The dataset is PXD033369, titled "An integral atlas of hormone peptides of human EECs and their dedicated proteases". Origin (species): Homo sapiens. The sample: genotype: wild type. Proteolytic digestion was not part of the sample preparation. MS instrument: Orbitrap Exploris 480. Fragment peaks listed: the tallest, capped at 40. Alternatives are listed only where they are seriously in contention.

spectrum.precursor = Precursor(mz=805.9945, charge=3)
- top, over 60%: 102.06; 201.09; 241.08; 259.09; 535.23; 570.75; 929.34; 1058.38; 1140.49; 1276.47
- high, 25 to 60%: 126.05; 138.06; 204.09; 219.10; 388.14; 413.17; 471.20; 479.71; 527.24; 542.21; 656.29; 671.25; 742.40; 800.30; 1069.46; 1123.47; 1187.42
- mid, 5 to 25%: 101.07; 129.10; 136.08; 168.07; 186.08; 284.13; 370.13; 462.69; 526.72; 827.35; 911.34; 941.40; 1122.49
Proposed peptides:
1) [Gln->pyro-Glu]-QESKAEGNNQAPGEEEEEEEEA, very likely
Modifications: cyclisation to pyroglutamate on the N-terminus
Calculated mass: 2414.9470 Da
Share of listed intensity explained: 71%
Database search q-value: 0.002
Taxon: Homo sapiens
Order taken from the database: Q1-E2, S3-A5, G7-N8, P12-E20, E21-A22
Ion assignments: 219.10: y2, 1276.47: y11, 241.08: b2, 527.24: b5, 656.29: b6, 827.35: b8, 941.40: b9, 471.20: b9^2, 1069.46: b10, 535.23: b10^2, 1140.49: b11, 570.75: b11^2, 201.09: y2-H2O, 462.69: b9-NH3^2, 526.72: b10-NH3^2, 1122.49: b11-H2O, 1123.47: b11-NH3, 259.09: internal EE, 284.13: internal PGE, 370.13: internal EEE-H2O, 388.14: internal EEE, 413.17: internal PGEE, 542.21: internal PGEEE, 671.25: internal PGEEEE, 101.07: Q immonium, 102.06: E immonium